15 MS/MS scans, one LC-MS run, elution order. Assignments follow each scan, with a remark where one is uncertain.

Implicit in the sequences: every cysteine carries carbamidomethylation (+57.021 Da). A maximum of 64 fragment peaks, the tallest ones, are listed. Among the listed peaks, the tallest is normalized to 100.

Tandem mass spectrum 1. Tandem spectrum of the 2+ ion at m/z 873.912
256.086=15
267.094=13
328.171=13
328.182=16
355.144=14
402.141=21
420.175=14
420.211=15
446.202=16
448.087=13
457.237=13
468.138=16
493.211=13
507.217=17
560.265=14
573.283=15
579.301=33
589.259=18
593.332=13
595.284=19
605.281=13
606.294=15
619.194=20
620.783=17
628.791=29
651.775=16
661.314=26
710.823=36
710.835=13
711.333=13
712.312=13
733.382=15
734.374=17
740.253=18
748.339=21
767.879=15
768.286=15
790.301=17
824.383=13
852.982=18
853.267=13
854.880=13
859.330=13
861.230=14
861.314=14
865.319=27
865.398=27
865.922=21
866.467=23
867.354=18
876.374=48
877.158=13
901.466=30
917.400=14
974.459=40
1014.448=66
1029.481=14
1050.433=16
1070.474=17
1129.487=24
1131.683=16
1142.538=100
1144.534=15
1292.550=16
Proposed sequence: unknown
Measured neutral mass: 1745.809 Da

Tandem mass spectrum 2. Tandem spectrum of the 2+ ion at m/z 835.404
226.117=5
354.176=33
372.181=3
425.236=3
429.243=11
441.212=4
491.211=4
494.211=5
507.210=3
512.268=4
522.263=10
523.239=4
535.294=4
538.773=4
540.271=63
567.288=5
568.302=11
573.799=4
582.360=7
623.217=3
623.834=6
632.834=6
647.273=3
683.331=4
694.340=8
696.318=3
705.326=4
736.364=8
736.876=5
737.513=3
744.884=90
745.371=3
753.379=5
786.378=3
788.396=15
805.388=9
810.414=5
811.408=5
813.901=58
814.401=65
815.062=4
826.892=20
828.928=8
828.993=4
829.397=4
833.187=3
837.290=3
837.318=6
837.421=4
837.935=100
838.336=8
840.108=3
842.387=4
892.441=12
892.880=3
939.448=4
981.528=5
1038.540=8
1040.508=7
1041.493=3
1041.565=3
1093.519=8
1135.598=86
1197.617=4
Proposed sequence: K[+43.0058]DQSKTEGSVCLFK
ID confidence: 20%
Alternatives: KDQSK[+43.0058]TEGSVCLFK, probability 20%; something else, probability 60%
The fragments leave the site open.
Measured neutral mass: 1668.793 Da
Explained peaks (best match): 567.288 [y4], 736.364 [y6-NH3], 810.414 [y7], 826.892 [prec-NH3^2+], 842.387 [b7-H2O], 939.448 [y8], 1040.508 [y9]

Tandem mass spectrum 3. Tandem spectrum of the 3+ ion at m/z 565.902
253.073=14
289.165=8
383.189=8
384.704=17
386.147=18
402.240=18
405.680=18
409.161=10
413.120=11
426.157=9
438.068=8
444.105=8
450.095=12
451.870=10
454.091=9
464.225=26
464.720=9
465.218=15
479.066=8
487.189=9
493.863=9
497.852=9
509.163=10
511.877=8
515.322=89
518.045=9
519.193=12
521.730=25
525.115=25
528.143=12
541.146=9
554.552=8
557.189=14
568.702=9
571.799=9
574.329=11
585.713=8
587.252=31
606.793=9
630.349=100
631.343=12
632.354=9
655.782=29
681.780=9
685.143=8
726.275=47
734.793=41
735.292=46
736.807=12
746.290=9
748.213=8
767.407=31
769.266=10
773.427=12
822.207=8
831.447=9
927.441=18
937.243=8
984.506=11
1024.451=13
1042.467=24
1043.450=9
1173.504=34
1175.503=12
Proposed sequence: no confident match
Measured neutral mass: 1694.684 Da

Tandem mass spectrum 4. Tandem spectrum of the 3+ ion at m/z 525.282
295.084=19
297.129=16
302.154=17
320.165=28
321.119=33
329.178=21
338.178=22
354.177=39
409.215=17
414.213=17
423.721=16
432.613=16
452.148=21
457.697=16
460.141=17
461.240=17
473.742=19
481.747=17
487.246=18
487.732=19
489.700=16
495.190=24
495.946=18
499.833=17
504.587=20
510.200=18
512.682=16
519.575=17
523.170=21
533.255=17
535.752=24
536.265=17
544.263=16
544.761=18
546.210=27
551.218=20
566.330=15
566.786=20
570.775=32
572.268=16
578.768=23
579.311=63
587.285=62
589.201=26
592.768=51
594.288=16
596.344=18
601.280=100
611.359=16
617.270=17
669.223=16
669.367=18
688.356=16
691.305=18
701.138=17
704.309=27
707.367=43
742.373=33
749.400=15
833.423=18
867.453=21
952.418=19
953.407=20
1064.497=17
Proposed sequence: HISQLQHENNILK
ID confidence: 45%
Alternatives: something else, probability 55%
Measured neutral mass: 1572.824 Da
Explained peaks: 320.165 [b3-H2O], 329.178 [internal ISQ], 338.178 [b3], 414.213 [b7-NH3^2+], 487.246 [b8^2+], 495.190 [internal HENN], 535.752 [b9-NH3^2+], 544.263 [b9^2+], 544.761 [b9^2+ 13C], 579.311 [b5], 592.768 [b10-NH3^2+], 601.280 [b10^2+], 707.367 [b6], 867.453 [y7]

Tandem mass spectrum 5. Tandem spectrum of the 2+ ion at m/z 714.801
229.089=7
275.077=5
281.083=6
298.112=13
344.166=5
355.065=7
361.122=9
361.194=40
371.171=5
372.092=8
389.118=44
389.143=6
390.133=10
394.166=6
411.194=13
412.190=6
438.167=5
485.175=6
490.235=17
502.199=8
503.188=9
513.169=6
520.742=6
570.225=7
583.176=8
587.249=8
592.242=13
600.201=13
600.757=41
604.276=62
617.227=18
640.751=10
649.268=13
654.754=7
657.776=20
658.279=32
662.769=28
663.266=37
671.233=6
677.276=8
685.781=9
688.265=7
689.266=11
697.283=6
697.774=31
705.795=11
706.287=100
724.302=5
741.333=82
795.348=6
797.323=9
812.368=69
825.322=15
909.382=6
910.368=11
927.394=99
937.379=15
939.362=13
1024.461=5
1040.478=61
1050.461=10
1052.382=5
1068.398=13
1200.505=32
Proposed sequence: NNCLDAHNEWR
ID confidence: 99%
Measured neutral mass: 1427.587 Da | Order not shown by the fragments: W10-R11
Explained peaks: 229.089 [b2], 275.077 [internal NC], 344.166 [y2-NH3], 361.122 [a3], 361.194 [y2], 371.171 [y5^2+], 372.092 [b3-NH3], 389.118 [b3], 389.143 [internal CLD], 438.167 [internal DAHN], 485.175 [b4-NH3], 490.235 [y3], 502.199 [b4], 503.188 [internal NCLD], 520.742 [y8^2+], 587.249 [y4-NH3], 592.242 [y9-NH3^2+], 600.201 [b5-NH3], 600.757 [y9^2+], 604.276 [y4], 617.227 [b5], 649.268 [y10-NH3^2+], 657.776 [y10^2+], 658.279 [y10^2+ 13C], 671.233 [b6-NH3], 688.265 [b6], 705.795 [prec-H2O^2+], 706.287 [prec-NH3^2+], 724.302 [y5-NH3], 741.333 [y5], 795.348 [y6-NH3], 797.323 [a7], 812.368 [y6], 825.322 [b7], 909.382 [y7-H2O], 910.368 [y7-NH3], 927.394 [y7], 939.362 [b8], 1040.478 [y8], 1068.398 [b9], 1200.505 [y9]

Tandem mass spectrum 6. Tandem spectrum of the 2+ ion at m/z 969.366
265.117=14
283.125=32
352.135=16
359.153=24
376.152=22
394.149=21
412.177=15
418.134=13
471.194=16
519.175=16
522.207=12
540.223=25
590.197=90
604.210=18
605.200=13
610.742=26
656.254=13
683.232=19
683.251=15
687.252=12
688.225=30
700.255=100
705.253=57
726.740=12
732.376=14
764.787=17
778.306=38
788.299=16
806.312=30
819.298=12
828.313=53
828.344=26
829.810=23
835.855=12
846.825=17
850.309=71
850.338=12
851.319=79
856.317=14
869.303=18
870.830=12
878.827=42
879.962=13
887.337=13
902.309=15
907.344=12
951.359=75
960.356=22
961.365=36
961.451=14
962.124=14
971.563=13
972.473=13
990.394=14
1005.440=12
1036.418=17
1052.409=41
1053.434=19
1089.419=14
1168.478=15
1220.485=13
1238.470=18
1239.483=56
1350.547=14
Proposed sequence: HYCEPYTTWCQETY
ID confidence: 99%
Measured neutral mass: 1936.717 Da | Order not shown by the fragments: H1-E4
Explained peaks: 265.117 [y2-H2O], 283.125 [y2], 359.153 [internal QET], 412.177 [y3], 418.134 [internal CQE], 522.207 [y4-H2O], 540.223 [y4], 590.197 [b4], 604.210 [internal WCQE], 610.742 [b9-H2O^2+], 683.232 [y5-NH3], 687.252 [b5], 700.255 [y5], 819.298 [b12-H2O^2+], 828.313 [b12^2+], 850.309 [b6], 869.303 [y6-NH3], 878.827 [b13^2+], 951.359 [b7], 960.356 [prec-H2O^2+], 1052.409 [b8], 1220.485 [b9-H2O], 1238.470 [b9]

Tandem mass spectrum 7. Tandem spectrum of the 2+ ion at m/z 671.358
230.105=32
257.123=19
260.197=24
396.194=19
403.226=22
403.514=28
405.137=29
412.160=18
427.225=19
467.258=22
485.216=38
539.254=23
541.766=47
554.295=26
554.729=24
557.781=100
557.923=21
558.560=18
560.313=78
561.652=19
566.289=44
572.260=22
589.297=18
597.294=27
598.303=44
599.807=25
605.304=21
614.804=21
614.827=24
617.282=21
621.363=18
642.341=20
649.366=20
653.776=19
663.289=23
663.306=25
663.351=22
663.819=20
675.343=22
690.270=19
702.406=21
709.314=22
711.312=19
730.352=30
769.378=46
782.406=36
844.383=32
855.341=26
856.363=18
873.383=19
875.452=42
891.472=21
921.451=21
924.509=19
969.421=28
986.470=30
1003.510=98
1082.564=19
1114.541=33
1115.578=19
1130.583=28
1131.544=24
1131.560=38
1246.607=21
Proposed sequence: PLQQSLDHYLK
ID confidence: 99%
Measured neutral mass: 1340.701 Da | Order not shown by the fragments: P1-L2, H8-Y9
Explained peaks: 260.197 [y2], 467.258 [b4], 541.766 [b9^2+], 554.295 [b5], 557.781 [y9-NH3^2+], 560.313 [y4], 566.289 [y9^2+], 589.297 [b10-H2O^2+], 598.303 [b10^2+], 649.366 [b6-H2O], 675.343 [y5], 782.406 [b7], 875.452 [y7], 986.470 [y8-NH3], 1003.510 [y8], 1114.541 [y9-NH3], 1131.560 [y9]

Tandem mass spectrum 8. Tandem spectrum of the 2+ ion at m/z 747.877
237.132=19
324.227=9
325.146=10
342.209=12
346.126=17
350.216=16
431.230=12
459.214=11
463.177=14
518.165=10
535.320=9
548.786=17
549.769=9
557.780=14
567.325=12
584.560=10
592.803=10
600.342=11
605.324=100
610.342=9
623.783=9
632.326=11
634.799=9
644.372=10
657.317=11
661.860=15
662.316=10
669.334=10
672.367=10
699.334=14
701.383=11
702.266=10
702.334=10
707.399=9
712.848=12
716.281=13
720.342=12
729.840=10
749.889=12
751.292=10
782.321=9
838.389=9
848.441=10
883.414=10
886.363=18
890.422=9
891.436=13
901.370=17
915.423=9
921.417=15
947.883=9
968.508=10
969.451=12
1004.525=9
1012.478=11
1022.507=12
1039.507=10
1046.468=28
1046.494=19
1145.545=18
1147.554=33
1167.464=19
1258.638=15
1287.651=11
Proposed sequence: VHIVYYDPDVFK
ID confidence: 99%
Measured neutral mass: 1493.739 Da | Order not shown by the fragments: V1-H2, P8-K12
Explained peaks: 237.132 [b2], 350.216 [b3], 605.324 [y5], 702.334 [y6-H2O], 720.342 [y6], 883.414 [y7], 890.422 [b7], 1046.494 [y8], 1145.545 [y9], 1258.638 [y10]

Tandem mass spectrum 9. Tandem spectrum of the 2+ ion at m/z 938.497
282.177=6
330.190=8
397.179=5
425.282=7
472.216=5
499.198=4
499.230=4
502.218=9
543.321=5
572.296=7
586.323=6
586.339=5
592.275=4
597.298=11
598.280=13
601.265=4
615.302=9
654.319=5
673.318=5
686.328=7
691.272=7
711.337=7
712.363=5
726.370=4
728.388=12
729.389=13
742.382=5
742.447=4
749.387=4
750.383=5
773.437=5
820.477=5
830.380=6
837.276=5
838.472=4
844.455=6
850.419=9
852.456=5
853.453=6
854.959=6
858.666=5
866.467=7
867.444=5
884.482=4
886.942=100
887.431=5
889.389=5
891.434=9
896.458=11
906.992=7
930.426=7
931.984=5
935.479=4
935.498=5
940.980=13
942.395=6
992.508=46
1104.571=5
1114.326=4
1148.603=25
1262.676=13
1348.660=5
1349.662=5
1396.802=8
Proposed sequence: VNNSSLIGVGYTQTLRPG
ID confidence: 90%
Measured neutral mass: 1874.979 Da | Order not shown by the fragments: V1-S5, G8-V9, T12-Q13, T14-R16, P17-G18
Explained peaks: 397.179 [b4-H2O], 502.218 [b5], 543.321 [y5], 597.298 [b6-H2O], 598.280 [b6-NH3], 615.302 [b6], 728.388 [b7], 852.456 [b16^2+], 866.467 [b9-H2O], 867.444 [b9-NH3], 884.482 [b9], 935.498 [y8], 992.508 [y9], 1104.571 [b11], 1148.603 [y11]

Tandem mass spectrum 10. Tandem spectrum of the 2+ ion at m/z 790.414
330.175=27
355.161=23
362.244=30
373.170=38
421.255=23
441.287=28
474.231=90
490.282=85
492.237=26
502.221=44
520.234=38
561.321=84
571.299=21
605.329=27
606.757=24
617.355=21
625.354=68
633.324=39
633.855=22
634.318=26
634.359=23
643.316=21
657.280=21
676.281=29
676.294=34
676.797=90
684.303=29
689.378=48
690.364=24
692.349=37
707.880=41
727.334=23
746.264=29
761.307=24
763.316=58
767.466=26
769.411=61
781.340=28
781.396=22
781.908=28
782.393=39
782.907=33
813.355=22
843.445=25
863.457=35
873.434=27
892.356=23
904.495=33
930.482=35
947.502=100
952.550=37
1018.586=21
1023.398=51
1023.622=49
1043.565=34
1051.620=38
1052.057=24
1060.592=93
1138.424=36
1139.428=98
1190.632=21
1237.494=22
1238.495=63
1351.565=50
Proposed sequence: GDLSFLSK[+43.0058]QAETIK
ID confidence: 40%
Alternatives: something else, probability 60%
Measured neutral mass: 1578.813 Da
Explained peaks: 355.161 [b4-H2O], 373.170 [b4], 490.282 [y4], 502.221 [b5-H2O], 520.234 [b5], 561.321 [y5], 605.329 [a6], 633.324 [b6], 689.378 [y6], 781.396 [prec-H2O^2+], 781.908 [prec-NH3^2+], 843.445 [y7-NH3], 873.434 [b8-H2O], 930.482 [y8-NH3], 947.502 [y8], 1043.565 [y9-NH3], 1060.592 [y9], 1190.632 [y10-NH3]

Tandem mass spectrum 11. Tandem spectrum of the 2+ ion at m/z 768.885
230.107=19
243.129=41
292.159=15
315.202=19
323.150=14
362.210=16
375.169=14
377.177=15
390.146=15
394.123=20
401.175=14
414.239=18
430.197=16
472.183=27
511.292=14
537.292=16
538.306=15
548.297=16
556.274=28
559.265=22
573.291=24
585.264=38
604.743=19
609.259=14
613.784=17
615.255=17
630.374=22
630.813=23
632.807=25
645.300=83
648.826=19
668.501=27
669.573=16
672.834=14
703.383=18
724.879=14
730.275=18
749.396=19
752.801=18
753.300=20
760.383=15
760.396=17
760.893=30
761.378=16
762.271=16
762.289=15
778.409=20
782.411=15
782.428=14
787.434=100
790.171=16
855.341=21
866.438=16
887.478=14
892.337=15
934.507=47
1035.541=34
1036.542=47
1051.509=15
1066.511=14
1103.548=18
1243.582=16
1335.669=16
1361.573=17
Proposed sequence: LEMQTFGTNNLLR
ID confidence: 70%
Alternatives: something else, probability 30%
Measured neutral mass: 1535.755 Da
Explained peaks: 243.129 [b2], 585.264 [b5-H2O], 760.383 [prec-NH3^2+], 787.434 [y7], 934.507 [y8], 1035.541 [y9]

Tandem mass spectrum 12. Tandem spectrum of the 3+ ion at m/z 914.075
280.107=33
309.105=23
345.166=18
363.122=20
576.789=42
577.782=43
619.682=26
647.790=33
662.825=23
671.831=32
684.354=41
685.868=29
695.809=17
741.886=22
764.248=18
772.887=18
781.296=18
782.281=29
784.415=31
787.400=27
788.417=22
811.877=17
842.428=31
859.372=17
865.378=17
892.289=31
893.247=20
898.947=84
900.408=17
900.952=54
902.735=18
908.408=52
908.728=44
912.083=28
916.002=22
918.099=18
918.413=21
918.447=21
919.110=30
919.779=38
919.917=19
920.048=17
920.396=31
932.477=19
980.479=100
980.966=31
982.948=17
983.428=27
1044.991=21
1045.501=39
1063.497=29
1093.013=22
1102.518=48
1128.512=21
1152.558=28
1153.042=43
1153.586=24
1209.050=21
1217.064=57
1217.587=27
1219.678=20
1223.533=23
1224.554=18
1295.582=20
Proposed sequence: FCETNEYGGN[+0.9840]SLSKPCIFPSIYR
ID confidence: 85%
Alternatives: something else, probability 15%
Measured neutral mass: 2739.203 Da | Order not shown by the fragments: F1-C2, T4-N5, G8-N10, S11-L12, S13-K14, P15-R23
Explained peaks: 280.107 [a2], 576.789 [y9^2+], 684.354 [y11^2+], 764.248 [b6-NH3], 784.415 [y13^2+], 898.947 [y16^2+], 908.408 [prec-NH3^3+], 980.479 [y17^2+], 1044.991 [y18^2+], 1045.501 [y18^2+ 13C], 1093.013 [y19-H2O^2+], 1152.558 [y20^2+], 1217.064 [y21^2+]

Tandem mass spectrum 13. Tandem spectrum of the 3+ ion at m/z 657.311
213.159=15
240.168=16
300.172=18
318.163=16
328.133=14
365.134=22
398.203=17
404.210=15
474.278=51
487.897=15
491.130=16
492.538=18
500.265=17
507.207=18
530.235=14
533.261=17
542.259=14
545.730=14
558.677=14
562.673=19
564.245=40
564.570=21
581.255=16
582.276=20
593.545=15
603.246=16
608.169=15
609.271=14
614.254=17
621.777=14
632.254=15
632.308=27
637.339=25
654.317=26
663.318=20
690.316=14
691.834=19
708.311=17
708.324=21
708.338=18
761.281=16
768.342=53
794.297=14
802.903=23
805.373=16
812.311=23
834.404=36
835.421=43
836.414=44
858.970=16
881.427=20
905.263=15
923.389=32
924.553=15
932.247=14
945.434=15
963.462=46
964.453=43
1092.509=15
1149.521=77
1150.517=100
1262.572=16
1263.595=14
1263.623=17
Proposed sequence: VLYSNMLGEENT[-18.0106]YLWR
ID confidence: 25%
Alternatives: VLYSNMLGEE[-18.0106]NTYLWR, probability 15%; something else, probability 60%
The fragments leave the site open.
Measured neutral mass: 1968.911 Da
Explained peaks (best match): 213.159 [b2], 474.278 [y3], 637.339 [y4], 690.316 [b6-H2O], 708.338 [b6], 834.404 [y6], 945.434 [y7-H2O], 963.462 [y7], 1092.509 [y8], 1149.521 [y9], 1150.517 [y9 13C]

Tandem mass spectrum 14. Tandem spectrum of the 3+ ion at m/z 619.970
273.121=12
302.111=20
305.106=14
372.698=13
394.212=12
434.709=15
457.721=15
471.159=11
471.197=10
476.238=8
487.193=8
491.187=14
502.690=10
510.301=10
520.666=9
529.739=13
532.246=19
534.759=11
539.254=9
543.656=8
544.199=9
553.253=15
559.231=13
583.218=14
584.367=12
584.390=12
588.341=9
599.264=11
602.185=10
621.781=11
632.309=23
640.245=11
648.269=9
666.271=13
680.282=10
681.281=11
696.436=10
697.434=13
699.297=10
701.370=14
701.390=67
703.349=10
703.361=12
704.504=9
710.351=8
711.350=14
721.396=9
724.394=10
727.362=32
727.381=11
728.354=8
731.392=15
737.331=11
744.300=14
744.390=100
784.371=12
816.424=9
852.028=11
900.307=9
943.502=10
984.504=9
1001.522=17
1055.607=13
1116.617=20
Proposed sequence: WDAWNALGSLPK[+43.0058]ETAR
ID confidence: 40%
Alternatives: something else, probability 60%
Measured neutral mass: 1856.888 Da
Explained peaks: 302.111 [b2], 372.698 [y6^2+], 476.238 [y4], 727.362 [y6-NH3], 744.300 [b6], 744.390 [y6], 984.504 [y9-NH3], 1001.522 [y9]

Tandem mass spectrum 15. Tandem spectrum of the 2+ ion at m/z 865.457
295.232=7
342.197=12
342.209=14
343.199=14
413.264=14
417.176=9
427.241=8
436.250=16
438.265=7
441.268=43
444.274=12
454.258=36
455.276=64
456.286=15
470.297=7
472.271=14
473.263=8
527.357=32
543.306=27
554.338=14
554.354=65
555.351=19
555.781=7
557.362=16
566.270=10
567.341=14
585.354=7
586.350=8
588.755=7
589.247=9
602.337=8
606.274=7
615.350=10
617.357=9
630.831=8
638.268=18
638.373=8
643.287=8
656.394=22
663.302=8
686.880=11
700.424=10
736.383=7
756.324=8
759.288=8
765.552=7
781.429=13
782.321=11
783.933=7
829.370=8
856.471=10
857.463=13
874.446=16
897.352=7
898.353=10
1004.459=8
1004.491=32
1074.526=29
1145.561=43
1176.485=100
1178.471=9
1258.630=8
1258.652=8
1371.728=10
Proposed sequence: SAISLLAAEEEIN[+0.9840]QLK
ID confidence: 55%
Alternatives: SAISLLAAEEEINQ[+0.9840]LK, probability 25%; something else, probability 20%
The fragments leave the site open.
Measured neutral mass: 1728.899 Da
Explained peaks (best match): 472.271 [b5], 557.362 [a6], 567.341 [b6-H2O], 585.354 [b6], 656.394 [b7], 856.471 [b9], 874.446 [y7], 1074.526 [y9], 1145.561 [y10], 1258.652 [y11], 1371.728 [y12]

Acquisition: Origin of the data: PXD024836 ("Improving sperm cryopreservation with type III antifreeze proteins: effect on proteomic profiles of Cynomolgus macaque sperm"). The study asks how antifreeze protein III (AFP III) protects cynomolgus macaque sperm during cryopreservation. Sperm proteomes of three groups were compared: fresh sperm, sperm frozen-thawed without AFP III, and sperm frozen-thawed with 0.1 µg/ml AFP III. Sample details: organism: Macaca fascicularis; material: sperm. Digestion enzyme: trypsin. The spectra were recorded on timsTOF Pro.